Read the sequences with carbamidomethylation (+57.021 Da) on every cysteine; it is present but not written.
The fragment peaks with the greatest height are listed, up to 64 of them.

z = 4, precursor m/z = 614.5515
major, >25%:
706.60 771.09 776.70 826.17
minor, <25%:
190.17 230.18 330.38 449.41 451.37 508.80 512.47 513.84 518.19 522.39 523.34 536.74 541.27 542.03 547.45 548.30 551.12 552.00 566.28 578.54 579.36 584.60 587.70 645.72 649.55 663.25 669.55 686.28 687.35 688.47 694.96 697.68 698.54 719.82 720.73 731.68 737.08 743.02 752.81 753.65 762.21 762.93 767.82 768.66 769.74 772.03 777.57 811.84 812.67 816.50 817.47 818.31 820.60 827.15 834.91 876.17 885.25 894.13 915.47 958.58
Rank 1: TKWGTIEVENTTHCEFAYLR
Confidence: almost certain, 99%
Competing matches: none
Modified residues: only the fixed ones
Molecular formula: C109H163N29O34S
Theoretical neutral mass: 2454.1638 Da
Intensity explained: 30%
Backbone bonds with an ion: 9 of 19
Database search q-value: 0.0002
Taxon: Homo sapiens
Order not fixed by the main ion series: T1-K2, W3-I6, T11-E15, Y18-R20
Fragment annotation:
m/z 451.37: y(3)+ +YLR
m/z 522.39: y(4)+ +A
m/z 669.55: y(5)+ +F
m/z 649.55: y(10)++
m/z 706.60: y(11)++ +N
m/z 771.09: y(12)++ +E
m/z 743.02: y(18)+++
m/z 230.18: b(2)+ +TK
m/z 687.35: b(6)+
m/z 816.50: b(7)+ +E
m/z 915.47: b(8)+ +V
m/z 894.13: b(15)++
m/z 820.60: y(13)++ or b(14)-H2O++
m/z 885.25: y(14)++ or b(15)-H2O++
m/z 523.34: y(4)+ M+1
m/z 688.47: b(6)+ M+1

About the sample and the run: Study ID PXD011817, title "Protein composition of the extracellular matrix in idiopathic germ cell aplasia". The material is from Homo sapiens. Recorded for this sample: material: testis decellularized extracellular matrix; clinical group: idiopathic non-obstructive azoospermia; extract: urea/thiourea/CHAPS/Zwittergent solubilized ECM proteins, tryptic FASP digest. Digestion of the proteins employed trypsin. Instrument = LTQ Orbitrap. Low-resolution MS/MS; allow 0.5 m/z on fragment masses.